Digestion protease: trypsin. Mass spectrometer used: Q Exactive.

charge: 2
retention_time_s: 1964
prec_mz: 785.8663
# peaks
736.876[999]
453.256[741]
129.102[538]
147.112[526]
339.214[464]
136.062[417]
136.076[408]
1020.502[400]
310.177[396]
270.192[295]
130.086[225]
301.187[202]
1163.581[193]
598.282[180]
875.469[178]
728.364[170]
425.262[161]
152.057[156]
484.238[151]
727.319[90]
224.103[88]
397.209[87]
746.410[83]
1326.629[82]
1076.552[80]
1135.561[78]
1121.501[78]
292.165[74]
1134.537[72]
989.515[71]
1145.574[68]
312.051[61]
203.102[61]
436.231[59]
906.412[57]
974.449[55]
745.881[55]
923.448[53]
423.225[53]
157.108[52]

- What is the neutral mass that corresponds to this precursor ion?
  1569.718 Da, calculated as (m/z − 1.00728) × 2.

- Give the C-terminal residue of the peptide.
  That is lysine (K).

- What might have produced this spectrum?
  1) RLS[+79.9663]NPPVENSSYK, 0.99

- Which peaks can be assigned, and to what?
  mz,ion
129.10,y1-H2O
130.09,y1-NH3
136.08,immonium Y
147.11,y1
270.19,b2
292.17,y2-H2O
310.18,y2
339.21,b3-H3PO4
397.21,y3
423.23,int(PPVE)
453.26,b4-H3PO4
484.24,y4
598.28,y5
727.32,y6
736.88,p-H3PO4^2
875.47,b8-H3PO4
906.41,y8-NH3
923.45,y8
989.52,b9-H3PO4
1020.50,y9
1076.55,b10-H3PO4
1134.54,y10
1163.58,b11-H3PO4
1326.63,b12-H3PO4